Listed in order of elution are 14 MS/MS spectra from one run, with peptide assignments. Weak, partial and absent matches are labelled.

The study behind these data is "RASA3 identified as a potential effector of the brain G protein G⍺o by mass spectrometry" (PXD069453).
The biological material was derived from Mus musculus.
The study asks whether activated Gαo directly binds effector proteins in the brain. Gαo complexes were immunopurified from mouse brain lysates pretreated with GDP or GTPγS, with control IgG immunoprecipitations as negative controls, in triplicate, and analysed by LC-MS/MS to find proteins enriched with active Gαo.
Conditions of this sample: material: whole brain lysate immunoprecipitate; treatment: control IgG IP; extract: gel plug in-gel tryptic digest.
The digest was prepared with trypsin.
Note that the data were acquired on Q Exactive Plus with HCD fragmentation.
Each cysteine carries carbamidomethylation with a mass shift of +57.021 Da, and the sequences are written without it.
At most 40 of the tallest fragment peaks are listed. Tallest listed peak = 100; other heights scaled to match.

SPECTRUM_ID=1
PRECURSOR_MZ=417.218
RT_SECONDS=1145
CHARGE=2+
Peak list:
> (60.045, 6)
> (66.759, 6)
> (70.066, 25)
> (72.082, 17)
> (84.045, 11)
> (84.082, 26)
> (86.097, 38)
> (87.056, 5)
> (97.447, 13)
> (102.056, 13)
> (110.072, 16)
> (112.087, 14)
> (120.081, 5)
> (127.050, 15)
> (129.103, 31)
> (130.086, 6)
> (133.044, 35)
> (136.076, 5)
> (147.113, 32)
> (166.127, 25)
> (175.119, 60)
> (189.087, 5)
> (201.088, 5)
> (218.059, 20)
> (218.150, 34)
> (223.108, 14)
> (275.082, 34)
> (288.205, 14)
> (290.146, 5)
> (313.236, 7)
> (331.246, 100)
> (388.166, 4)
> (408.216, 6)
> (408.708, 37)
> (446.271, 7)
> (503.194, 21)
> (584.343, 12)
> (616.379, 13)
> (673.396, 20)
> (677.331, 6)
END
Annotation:
  175.12 y(1) +R
  331.25 y(2) +K(me2)
  446.27 y(3) +D
  616.38 y(5) +GI
  673.40 y(6) +G
  218.06 b(2) +CG
  275.08 b(3) +G
  388.17 b(4) +I
  503.19 b(5) +D
  313.24 y(2)-H2O
  133.04 a(1)
  408.22 precursor-H2O++
  408.71 precursor-NH3++
  86.10 L/I immonium
  112.09 R-NH3 immonium
Match: CGGIDK(me2)R
Chance of being right: 0.90
Runners-up: none in contention
Modifications: dimethylation on K6

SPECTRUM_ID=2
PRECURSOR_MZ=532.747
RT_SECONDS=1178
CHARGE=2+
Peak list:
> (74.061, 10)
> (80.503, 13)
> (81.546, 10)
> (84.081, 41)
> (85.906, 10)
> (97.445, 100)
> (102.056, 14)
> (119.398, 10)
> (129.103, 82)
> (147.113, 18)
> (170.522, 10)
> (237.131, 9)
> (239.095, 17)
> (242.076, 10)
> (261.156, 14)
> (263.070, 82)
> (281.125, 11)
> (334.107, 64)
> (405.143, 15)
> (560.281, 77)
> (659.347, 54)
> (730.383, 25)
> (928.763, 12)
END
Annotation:
  147.11 y(1) +K
  261.16 y(2) +N
  560.28 y(5) +GNQ
  659.35 y(6) +V
  730.38 y(7) +A
  263.07 b(2) +M(ox)D
  334.11 b(3) +A
  405.14 b(4) +A
  129.10 y(1)-H2O
  84.08 K-NH3 immonium
Match: M(ox)DAAVGNQNK with an M+1 precursor
Chance of being right: 0.99
Runners-up: none in contention
Modifications: oxidation on M1
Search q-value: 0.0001
Organism: Mus musculus

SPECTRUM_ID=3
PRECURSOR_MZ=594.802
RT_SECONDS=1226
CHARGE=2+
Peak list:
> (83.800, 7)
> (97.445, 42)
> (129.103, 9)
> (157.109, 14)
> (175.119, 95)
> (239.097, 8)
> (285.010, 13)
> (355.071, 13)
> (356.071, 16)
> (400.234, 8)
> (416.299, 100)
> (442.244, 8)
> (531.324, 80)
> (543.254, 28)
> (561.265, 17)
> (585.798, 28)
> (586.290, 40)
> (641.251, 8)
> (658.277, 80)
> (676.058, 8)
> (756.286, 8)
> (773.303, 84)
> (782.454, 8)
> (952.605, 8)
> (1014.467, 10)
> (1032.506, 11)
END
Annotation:
  175.12 y(1) +R
  416.30 y(3) +KL
  531.32 y(4) +D
  1032.51 y(8)
  543.25 b(4)
  658.28 b(5) +N(deam)
  773.30 b(6) +D
  1014.47 b(8) +KL
  157.11 y(1)-H2O
  641.25 b(5)-NH3
  756.29 b(6)-NH3
  585.80 precursor-H2O++
  586.29 precursor-NH3++
Match: RQEEN(deam)DKLR
Chance of being right: 0.99
Runners-up: none in contention
Modifications: deamidation on N5
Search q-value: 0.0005
Organism: Mus musculus

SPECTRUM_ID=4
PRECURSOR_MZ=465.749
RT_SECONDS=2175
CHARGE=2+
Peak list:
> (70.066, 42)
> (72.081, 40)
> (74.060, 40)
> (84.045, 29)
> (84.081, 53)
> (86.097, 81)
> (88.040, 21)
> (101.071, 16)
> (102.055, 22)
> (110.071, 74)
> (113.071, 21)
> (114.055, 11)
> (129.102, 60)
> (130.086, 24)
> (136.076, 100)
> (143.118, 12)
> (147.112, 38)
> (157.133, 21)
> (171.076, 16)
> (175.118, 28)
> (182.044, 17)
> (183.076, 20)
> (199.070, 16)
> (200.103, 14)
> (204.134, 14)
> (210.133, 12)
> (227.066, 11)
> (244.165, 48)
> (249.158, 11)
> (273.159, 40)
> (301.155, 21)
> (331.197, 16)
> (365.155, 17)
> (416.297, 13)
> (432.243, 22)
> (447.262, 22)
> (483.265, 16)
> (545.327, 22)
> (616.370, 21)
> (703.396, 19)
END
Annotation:
  147.11 y(1) +K
  244.17 y(2) +P
  331.20 y(3) +S
  432.24 y(4) +T
  545.33 y(5) +I
  616.37 y(6) +A
  703.40 y(7) +S
  129.10 y(1)-H2O
  130.09 y(1)-NH3
  113.07 a(1)
  200.10 a(2)
  70.07 P immonium
  74.06 T immonium
  84.08 K-NH3 immonium
  86.10 L/I immonium
Match: (+26)-NSSAITSPK
Chance of being right: 0.85
Runners-up: none of these (prob. 0.15)
Modifications: an acetaldehyde adduct on the N-terminus
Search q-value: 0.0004
Organism: Mus musculus

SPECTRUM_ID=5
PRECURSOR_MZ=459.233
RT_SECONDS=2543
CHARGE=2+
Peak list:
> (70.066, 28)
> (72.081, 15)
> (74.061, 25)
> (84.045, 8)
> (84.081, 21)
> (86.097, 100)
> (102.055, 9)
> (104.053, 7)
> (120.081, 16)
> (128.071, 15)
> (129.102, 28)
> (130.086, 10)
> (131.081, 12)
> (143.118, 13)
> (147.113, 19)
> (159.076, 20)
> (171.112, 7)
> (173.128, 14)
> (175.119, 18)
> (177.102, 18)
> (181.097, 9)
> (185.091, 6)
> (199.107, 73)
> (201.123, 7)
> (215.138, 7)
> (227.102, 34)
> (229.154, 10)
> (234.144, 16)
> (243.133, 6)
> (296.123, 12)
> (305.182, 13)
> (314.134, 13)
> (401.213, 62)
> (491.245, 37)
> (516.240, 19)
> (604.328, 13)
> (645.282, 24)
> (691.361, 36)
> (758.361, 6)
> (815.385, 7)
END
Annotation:
  147.11 y(1) +K
  234.14 y(2) +S
  305.18 y(3) +A
  491.25 y(5) +GE
  604.33 y(6) +L
  691.36 y(7) +S
  227.10 b(2) +(+26)-EA
  314.13 b(3) +S
  129.10 y(1)-H2O
  130.09 y(1)-NH3
  296.12 b(3)-H2O
  128.07 a(1)
  199.11 a(2)
  131.08 int. AS-CO
  143.12 int. LG-CO
  159.08 int. AS
  171.11 int. LG
  173.13 int. SL-CO
  201.12 int. SL
  84.05 E-H2O immonium
  84.08 K-NH3 immonium
  86.10 L/I immonium
  102.06 E immonium
Match: (+26)-EASLGEASK
Chance of being right: 0.85
Runners-up: none of these (prob. 0.15)
Modifications: an acetaldehyde adduct on the N-terminus
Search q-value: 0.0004
Organism: Mus musculus

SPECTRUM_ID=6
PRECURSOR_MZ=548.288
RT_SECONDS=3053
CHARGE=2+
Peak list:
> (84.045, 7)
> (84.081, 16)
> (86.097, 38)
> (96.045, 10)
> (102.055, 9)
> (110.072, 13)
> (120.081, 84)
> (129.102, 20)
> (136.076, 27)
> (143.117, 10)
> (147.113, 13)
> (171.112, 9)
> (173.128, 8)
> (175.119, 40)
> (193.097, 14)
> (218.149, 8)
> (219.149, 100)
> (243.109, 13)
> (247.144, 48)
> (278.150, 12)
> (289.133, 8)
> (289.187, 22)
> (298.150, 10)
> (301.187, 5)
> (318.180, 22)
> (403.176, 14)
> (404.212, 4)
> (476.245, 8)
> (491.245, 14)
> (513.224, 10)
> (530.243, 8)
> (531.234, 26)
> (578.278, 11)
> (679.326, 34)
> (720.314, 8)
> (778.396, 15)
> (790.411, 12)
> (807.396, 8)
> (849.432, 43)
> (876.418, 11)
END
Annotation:
  147.11 y(1) +K
  218.15 y(2) +A
  289.19 y(3) +A
  404.21 y(4) +N(deam)
  491.25 y(5) +S
  578.28 y(6) +S
  679.33 y(7) +T
  778.40 y(8) +V
  849.43 y(9) +A
  247.14 b(2) +FV
  318.18 b(3) +A
  807.40 b(8)
  129.10 y(1)-H2O
  219.15 a(2)
  143.12 int. VA-CO
  171.11 int. VA
  84.08 K-NH3 immonium
  120.08 F immonium
Match: FVAVTSSN(deam)AAK
Chance of being right: 0.99
Runners-up: none in contention
Modifications: deamidation on N8
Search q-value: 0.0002
Organism: Mus musculus

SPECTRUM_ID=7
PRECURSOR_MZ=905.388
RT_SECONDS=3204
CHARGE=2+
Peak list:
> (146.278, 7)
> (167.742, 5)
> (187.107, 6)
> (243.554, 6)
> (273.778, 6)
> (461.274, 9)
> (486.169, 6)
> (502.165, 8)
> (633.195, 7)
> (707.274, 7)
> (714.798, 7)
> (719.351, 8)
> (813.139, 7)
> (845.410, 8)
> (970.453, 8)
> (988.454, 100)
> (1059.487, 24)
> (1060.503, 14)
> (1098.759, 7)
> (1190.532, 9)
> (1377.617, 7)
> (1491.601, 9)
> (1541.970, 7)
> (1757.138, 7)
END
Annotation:
  461.27 y(4)
  719.35 y(6) +EE
  988.45 y(9) +PGD
  1059.49 y(10) +A
  1190.53 y(11) +M
  1491.60 y(14) +N(deam)GE
  187.11 b(2) +VS
  970.45 y(9)-H2O
Match: VSMN(deam)GEMAPGDEEGKEK with an M+1 precursor
Chance of being right: 0.90
Runners-up: none in contention
Modifications: deamidation on N4
Organism: Mus musculus

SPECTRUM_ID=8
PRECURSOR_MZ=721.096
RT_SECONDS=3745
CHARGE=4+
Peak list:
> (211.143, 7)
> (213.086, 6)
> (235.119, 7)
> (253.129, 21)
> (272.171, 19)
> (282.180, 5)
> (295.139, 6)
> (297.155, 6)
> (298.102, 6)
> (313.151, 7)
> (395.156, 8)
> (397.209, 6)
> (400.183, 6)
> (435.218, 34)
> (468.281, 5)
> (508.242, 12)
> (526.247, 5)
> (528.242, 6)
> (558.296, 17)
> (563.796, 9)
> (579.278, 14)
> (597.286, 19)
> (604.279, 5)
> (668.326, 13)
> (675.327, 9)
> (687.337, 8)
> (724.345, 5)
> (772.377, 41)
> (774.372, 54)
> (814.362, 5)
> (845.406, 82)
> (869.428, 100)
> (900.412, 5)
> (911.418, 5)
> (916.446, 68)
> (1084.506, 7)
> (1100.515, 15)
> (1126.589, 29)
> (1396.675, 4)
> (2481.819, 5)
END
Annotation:
  272.17 y(2) +PR
  604.28 y(5) +ACT
  675.33 y(6) +A
  772.38 y(7) +P
  869.43 y(8) +P
  435.22 y(8)++
  1084.51 y(10) +SQ
  900.41 b(9)
  1100.52 b(11) +LS
  1396.68 b(14) +PAQ
  297.16 b(3)-H2O
  295.14 int. QSP-H2O
  313.15 int. QSP
  400.18 int. QSPS
  528.24 int. PSQSQ
Match: AKDQPDGTSLSPAQSPSQSQPPAACTPR with an M+2 precursor
Chance of being right: 0.85
Runners-up: none of these (prob. 0.15)
Modifications: only the fixed ones
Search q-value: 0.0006

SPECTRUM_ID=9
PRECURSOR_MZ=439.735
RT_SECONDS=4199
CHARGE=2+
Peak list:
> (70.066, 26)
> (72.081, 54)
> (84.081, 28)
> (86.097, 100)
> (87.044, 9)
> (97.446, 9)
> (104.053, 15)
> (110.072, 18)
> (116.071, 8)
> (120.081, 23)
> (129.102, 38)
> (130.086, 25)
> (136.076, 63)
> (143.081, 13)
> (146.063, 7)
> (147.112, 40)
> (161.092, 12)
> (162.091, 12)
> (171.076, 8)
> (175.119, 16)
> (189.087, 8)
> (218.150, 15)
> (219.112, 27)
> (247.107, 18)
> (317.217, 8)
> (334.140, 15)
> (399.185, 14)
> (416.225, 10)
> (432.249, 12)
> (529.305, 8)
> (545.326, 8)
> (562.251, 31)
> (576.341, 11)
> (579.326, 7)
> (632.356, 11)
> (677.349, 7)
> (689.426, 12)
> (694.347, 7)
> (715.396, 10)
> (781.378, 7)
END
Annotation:
  147.11 y(1) +K
  218.15 y(2) +A
  317.22 y(3) +V
  432.25 y(4) +D
  545.33 y(5) +L
  632.36 y(6) +S
  247.11 b(2) +(+26)-YG
  334.14 b(3) +S
  562.25 b(5) +LD
  129.10 y(1)-H2O
  130.09 y(1)-NH3
  162.09 a(1)
  219.11 a(2)
  72.08 V immonium
  84.08 K-NH3 immonium
  86.10 L/I immonium
  136.08 Y immonium
Match: (+26)-YGSLDVAK
Chance of being right: 0.80
Runners-up: none of these (prob. 0.20)

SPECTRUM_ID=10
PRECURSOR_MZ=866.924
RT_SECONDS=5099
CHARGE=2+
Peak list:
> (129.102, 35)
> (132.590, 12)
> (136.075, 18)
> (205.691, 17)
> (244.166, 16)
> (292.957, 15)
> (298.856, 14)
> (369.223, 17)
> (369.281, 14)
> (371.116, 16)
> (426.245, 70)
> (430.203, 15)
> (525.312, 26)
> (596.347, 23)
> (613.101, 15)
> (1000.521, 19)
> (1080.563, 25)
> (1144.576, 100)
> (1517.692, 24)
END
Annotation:
  369.22 y(3) +PPR
  426.25 y(4) +G
  525.31 y(5) +V
  596.35 y(6) +A
  1000.52 y(10)
  1144.58 y(12) +GS
  371.12 b(4)-NH3
Match: SQN(deam)GSLGSSVM(ox)AAVGPPR with an M+1 precursor
Chance of being right: 0.80
Runners-up: SQ(deam)NGSLGSSVM(ox)AAVGPPR with an M+1 precursor (prob. 0.10); none of these (prob. 0.10)
Organism: Mus musculus

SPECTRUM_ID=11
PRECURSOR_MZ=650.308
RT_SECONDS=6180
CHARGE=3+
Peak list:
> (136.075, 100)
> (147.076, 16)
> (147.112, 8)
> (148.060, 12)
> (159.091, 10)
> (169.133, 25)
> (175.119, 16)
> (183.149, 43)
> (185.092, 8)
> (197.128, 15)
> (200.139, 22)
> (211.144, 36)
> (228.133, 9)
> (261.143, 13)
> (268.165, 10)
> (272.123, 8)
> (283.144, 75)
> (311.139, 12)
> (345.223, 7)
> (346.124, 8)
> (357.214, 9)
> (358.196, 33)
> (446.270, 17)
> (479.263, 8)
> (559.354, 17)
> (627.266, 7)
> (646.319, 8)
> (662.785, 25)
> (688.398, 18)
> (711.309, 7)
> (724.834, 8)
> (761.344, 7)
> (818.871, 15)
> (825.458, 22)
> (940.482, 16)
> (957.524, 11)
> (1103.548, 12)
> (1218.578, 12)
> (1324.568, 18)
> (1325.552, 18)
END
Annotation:
  148.06 y(1) +Q(deam)
  261.14 y(2) +L
  358.20 y(3) +P
  627.27 b(10)++
  1324.57 b(11) +A
  662.79 b(11)++
  711.31 b(12)++ +P
  159.09 W immonium
Match: WQNVHFHCSGAPVAPLQ(deam)
Chance of being right: 0.90
Runners-up: none in contention
Modifications: deamidation on Q17
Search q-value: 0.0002
Organism: Mus musculus

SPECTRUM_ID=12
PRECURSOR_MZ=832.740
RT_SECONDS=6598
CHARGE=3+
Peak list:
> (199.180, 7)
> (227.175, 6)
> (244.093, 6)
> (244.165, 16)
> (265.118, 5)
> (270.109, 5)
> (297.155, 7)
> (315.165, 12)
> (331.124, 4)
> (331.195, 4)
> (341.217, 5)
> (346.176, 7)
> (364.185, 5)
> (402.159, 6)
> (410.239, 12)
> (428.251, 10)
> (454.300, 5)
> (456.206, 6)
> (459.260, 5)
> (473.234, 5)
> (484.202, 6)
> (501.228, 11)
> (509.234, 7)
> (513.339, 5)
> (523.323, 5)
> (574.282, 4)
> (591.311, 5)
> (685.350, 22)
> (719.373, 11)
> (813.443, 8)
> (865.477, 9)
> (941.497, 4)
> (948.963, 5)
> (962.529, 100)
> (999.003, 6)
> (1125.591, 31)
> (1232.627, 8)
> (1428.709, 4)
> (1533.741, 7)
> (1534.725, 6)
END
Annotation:
  244.17 y(2) +PK
  331.20 y(3) +S
  459.26 y(4) +Q
  685.35 y(6) +PE
  813.44 y(7) +K
  941.50 y(8) +Q
  1232.63 y(10) +YQ
  1533.74 y(12) +S(fo)W
  948.96 y(15)++ +TYV
  402.16 b(4)
  501.23 b(5) +V
  270.11 b(3)-H2O
  484.20 b(5)-NH3
  473.23 a(5)
  331.12 int. SEN
  346.18 int. VTY-H2O
  364.19 int. VTY
Match: ASENVVTYVS(fo)WYQQKPEQSPK
Chance of being right: 0.80
Runners-up: ASENVVT(fo)YVSWYQQKPEQSPK (prob. 0.10); none of these (prob. 0.10)
Organism: Mus musculus

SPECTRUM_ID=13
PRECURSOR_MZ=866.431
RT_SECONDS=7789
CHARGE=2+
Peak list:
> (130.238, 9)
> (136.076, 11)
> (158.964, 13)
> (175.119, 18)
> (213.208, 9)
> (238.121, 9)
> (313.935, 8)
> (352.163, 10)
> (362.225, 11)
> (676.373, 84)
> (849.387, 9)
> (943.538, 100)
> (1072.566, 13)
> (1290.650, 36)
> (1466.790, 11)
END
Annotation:
  175.12 y(1) +R
  676.37 y(6)
  943.54 y(9) +PGI
  1072.57 y(10) +E
  1290.65 y(12) +SM
  352.16 b(5)-H2O
Match: AGGPSASMEPGIPFSIGR with an M+1 precursor
Chance of being right: 0.90
Runners-up: none in contention
Modifications: none
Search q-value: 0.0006
Organism: Mus musculus

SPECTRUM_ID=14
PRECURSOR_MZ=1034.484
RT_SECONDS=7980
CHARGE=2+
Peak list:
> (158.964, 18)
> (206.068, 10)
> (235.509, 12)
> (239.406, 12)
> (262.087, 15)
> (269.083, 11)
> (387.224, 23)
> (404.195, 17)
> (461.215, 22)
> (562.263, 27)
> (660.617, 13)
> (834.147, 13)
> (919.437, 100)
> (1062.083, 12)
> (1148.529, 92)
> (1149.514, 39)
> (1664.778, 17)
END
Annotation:
  1148.53 y(10)
  919.44 b(7)
Match: HYRAIYDTPCIQAESDK with an M+1 precursor
Chance of being right: 0.55
Runners-up: none of these (prob. 0.45)